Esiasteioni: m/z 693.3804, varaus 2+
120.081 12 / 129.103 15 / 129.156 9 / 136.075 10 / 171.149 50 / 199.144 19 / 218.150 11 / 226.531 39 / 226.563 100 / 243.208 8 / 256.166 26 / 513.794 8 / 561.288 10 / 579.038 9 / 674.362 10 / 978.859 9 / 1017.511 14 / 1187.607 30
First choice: VVGLDEVIDLDAK (98%)
Theoretical neutral mass: 1384.7450 Da
Precursor error: +0.9 ppm
From protein: Oxaloacetate acetylhydrolase (FOMPIDRAFT_1049706, S8FQ07)
Observed mass: 1384.746 Da
Assigned peaks: 129.103 [y1-H2O], 171.149 [a2], 199.144 [b2], 218.150 [y2], 256.166 [b3], 561.288 [y5], 1017.511 [y9], 1187.607 [y11]

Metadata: This one is from Fomitopsis pinicola. Protein cleavage by trypsin. What were the spectra measured on? Orbitrap Exploris 480.